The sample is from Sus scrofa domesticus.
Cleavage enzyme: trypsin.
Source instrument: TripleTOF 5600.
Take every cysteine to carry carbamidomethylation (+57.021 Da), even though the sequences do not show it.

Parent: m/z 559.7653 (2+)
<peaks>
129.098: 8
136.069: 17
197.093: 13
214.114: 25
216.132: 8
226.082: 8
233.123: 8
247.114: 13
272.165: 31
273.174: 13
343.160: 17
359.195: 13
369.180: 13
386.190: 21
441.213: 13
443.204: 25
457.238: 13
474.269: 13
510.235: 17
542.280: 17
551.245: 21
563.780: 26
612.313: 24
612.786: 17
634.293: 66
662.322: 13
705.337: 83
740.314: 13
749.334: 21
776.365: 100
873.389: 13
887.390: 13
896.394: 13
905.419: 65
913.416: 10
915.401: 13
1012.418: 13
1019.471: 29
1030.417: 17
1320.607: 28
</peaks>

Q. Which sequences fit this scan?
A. VNEAACDIAR (confidence 99%)

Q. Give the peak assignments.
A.
474.269  y4
634.293  y5
705.337  y6
776.365  y7
905.419  y8
1019.471  y9
510.235  y9^2
343.160  b3
873.389  b8
457.238  y4-NH3
887.390  y8-H2O
197.093  b2-NH3
551.245  p-NH3^2

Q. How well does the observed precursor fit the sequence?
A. The expected m/z is 559.7666, making the error -2.3 ppm.

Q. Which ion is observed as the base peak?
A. m/z 776.365 is assigned as y7, that is, the last 7 residues (AACDIAR), charge 1+.

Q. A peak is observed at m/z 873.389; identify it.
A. Identity of m/z 873.389: b8 - the first 8 residues (VNEAACDI), charge 1+.

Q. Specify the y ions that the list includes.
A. y4, y5, y6, y7, y8 and y9.